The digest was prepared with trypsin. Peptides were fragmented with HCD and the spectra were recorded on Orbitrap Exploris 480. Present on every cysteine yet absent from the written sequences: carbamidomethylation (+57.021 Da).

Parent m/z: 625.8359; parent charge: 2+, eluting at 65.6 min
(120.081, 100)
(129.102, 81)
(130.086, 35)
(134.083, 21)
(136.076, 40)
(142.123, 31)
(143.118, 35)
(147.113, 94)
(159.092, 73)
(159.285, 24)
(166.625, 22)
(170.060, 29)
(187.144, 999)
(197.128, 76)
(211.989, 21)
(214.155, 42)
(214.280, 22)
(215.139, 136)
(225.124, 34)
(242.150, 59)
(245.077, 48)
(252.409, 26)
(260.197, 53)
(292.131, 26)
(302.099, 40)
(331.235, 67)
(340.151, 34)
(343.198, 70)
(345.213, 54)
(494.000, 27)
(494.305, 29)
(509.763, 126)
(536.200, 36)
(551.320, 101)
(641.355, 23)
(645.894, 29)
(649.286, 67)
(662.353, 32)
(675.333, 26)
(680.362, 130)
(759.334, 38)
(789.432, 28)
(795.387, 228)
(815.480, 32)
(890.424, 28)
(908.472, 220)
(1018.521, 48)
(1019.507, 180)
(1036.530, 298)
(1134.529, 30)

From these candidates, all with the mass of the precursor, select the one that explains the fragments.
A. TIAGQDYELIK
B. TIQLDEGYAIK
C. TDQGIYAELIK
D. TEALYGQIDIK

Candidate B: TIQLDEGYAIK. The matched b and y ions number 6 for A, 10 for B, 2 for C and 2 for D.

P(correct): 99%
Fragment assignments: 129.102 = y(1)-H2O, 130.086 = y(1)-NH3, 136.076 = immonium Y, 147.113 = y(1), 187.144 = a(2), 197.128 = b(2)-H2O, 214.155 = internal-IQ-CO, 215.139 = b(2), 242.150 = internal-IQ, 245.077 = internal-DE, 260.197 = y(2), 292.131 = internal-GYA, 302.099 = internal-DEG, 331.235 = y(3), 343.198 = b(3), 509.763 = y(9)-H2O 2+, 551.320 = y(5), 662.353 = y(6)-H2O, 680.362 = y(6), 795.387 = y(7), 908.472 = y(8), 1018.521 = y(9)-H2O, 1019.507 = y(9)-NH3, 1036.530 = y(9)